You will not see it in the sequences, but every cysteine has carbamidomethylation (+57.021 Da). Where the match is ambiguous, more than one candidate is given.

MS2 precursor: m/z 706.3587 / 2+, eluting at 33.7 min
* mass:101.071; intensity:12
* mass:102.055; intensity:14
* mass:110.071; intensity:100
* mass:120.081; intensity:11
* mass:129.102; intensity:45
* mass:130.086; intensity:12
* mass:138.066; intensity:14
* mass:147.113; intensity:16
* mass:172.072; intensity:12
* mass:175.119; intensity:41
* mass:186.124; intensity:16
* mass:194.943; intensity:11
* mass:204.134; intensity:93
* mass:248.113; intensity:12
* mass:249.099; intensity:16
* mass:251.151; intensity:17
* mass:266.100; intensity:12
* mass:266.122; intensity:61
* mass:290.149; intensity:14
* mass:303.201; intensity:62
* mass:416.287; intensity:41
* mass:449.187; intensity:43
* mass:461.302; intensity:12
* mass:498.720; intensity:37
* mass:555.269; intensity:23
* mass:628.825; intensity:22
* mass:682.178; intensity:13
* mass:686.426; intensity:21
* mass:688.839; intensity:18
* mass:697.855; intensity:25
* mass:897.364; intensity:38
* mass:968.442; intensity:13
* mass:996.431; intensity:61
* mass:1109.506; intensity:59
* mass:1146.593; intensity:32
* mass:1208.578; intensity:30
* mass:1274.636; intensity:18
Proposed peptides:
1. HQCNSVNGVLVGK [99%]
Cleavages seen: 8 of 12; Observed mass: 1410.703 Da; Residues the ladder does not order: C3-V6, N7-G8
Peaks accounted for:
  147.113 y1 +K
  204.134 y2 +G
  303.201 y3 +V
  416.287 y4 +L
  686.426 y7 +NGV
  1146.593 y11
  1274.636 y12 +Q
  266.122 b2 +HQ
  897.364 b8
  449.187 b8²⁺
  996.431 b9 +V
  498.720 b9²⁺
  1109.506 b10 +L
  555.269 b10²⁺
  1208.578 b11 +V
  129.102 y1-H2O
  130.086 y1-NH3
  186.124 y2-H2O
  628.825 y12-H2O²⁺
  248.113 b2-H2O
  249.099 b2-NH3
  968.442 a9
  697.855 p-NH3²⁺
  172.072 NG internal
  101.071 immonium Q
  110.071 immonium H

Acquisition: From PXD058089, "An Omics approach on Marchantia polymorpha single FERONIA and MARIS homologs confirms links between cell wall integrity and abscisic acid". The sample derives from Marchantia polymorpha. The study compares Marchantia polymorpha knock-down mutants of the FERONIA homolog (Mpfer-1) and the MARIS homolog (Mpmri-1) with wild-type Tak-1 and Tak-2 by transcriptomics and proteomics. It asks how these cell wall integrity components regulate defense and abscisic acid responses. Sample details: run type: fraction series; material: thallus with rhizoids; pooled conditions: Tak-1, Tak-2, Mpfer-1, Mpmri-1; extract: strong cation exchange fractionation; fraction: SCX fraction 8. For digestion, trypsin was used. Spectra from Q Exactive Plus, fragmentation method HCD.